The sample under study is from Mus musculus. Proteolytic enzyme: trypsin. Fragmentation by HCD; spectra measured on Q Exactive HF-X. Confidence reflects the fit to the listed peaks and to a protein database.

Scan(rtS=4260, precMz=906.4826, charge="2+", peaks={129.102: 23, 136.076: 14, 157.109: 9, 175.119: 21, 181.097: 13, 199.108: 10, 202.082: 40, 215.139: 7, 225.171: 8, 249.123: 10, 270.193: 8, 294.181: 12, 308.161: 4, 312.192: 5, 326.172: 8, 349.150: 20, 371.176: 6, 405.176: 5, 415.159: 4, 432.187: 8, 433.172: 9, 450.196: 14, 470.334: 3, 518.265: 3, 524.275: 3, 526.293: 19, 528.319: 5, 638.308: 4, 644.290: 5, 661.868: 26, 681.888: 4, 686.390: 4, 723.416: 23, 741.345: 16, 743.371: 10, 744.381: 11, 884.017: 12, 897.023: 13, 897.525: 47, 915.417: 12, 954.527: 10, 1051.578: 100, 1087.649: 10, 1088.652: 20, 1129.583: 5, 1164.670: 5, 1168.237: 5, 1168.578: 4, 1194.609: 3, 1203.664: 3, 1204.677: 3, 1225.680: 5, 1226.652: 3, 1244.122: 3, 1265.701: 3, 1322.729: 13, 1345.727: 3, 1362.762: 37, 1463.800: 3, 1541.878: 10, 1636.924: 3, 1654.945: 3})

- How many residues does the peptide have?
  Length: 17 residues.

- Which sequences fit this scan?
  SNFTPTLPPISENGPLK
Match probability: 99%

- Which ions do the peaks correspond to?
  - 1051.578: y(10)
- 202.082: b(2)
- 1362.762: y(13)
- 129.102: y(1)-H2O
- 723.416: y(14)-H2O(2+)
- 349.150: b(3)
- 526.293: y(10)(2+)
- 450.196: b(4)
- 181.097: internal TP-H2O
- 294.181: internal PTL-H2O
- 744.381: y(7)
- 249.123: internal FT
- 199.108: internal TP
- 954.527: y(9)
- 743.371: b(7)-H2O
- 433.172: b(4)-NH3
- 432.187: b(4)-H2O
- 215.139: internal TL
- 312.192: internal PTL
- 1164.670: y(11)
- 528.319: y(5)
- 681.888: y(13)(2+)
- 1265.701: y(12)
- 1345.727: y(13)-NH3
- 524.275: internal PPISE
- 1463.800: y(14)

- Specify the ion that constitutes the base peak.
  m/z 1051.578 is y(10): the last 10 residues (PPISENGPLK), charge 1+.

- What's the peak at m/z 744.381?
  The peak at m/z 744.381 is the ion y(7), which here means the last 7 residues (SENGPLK), charge 1+.

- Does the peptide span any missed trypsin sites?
  Missed cleavages: none.

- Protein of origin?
  Condensin-2 complex subunit D3 (Ncapd3, Q6ZQK0), residues 1334 to 1350.